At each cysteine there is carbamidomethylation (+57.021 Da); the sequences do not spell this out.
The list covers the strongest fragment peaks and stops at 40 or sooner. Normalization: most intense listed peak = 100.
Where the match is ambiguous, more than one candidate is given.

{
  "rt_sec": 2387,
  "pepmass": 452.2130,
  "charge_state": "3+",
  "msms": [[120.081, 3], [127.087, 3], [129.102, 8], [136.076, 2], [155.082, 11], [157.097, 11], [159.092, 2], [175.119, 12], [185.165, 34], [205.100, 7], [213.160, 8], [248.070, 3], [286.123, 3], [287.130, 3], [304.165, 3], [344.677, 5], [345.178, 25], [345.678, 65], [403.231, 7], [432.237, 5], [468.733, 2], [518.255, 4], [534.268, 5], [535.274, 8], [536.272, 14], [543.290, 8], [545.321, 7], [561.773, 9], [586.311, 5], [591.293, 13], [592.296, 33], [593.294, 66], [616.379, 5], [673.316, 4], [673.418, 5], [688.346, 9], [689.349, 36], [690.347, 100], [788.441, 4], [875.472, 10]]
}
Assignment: TMSCSDKIARW, highly likely, 90%
Monoisotopic mass: 1353.6169 Da
Intensity explained: 9%
Protein: Double-stranded RNA-specific editase 1 (ADARB1, P78563)
Measured neutral mass: 1353.617 Da
Residues the ladder does not order: T1-M2, A9-R10
Peak annotations: 205.10 -> y1, 432.24 -> y3, 545.32 -> y4, 673.42 -> y5, 788.44 -> y6, 875.47 -> y7, 518.26 -> y8++, 561.77 -> y9++, 159.09 -> imm W

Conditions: organism=Homo sapiens. The digestion used chymotrypsin. Spectra were recorded on Orbitrap Eclipse using HCD fragmentation.